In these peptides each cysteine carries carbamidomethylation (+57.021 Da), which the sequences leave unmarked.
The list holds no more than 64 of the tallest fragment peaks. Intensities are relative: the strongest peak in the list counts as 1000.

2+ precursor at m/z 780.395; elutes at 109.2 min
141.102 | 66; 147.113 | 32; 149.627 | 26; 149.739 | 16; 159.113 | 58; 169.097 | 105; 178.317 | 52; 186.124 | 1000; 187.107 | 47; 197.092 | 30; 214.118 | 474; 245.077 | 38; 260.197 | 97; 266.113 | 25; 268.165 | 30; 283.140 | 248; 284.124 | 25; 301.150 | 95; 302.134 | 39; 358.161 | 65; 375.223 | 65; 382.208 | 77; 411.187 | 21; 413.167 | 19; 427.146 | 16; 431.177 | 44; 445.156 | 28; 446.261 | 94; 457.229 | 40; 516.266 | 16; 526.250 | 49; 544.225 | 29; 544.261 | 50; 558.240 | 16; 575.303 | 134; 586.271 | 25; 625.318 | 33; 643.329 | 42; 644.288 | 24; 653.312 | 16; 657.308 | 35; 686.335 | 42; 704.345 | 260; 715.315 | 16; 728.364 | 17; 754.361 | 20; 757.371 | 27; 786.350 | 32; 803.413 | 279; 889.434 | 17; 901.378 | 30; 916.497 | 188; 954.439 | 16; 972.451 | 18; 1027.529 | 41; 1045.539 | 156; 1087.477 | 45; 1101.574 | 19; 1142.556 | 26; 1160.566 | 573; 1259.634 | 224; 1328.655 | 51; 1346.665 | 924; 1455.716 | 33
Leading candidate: NVSVDELVEEADLK
Probability: 99%
Modified residues: none; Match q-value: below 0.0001; Observed mass: 1558.775 Da; Residues whose order the peaks leave open: N1-V2
Peak labels:
ion	m/z
y1	147.113
internal VS-CO	159.113
internal VS-H2O	169.097
a2	186.124
internal VS	187.107
b2-NH3	197.092
b2	214.118
internal DE	245.077
y2	260.197
b3-H2O	283.140
b3-NH3	284.124
b3	301.150
internal SVD	302.134
internal DEL	358.161
y3	375.223
b4-H2O	382.208
internal SVDE	431.177
internal EEAD	445.156
y4	446.261
internal VDEL	457.229
y5	575.303
b6	644.288
y6-H2O	686.335
y6	704.345
b7	757.371
y7	803.413
y8	916.497
y9-H2O	1027.529
y9	1045.539
y10-H2O	1142.556
y10	1160.566
y11	1259.634
y12-H2O	1328.655
y12	1346.665

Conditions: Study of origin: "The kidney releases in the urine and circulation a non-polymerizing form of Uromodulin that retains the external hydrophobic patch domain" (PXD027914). Protease: trypsin. Fragmentation = HCD.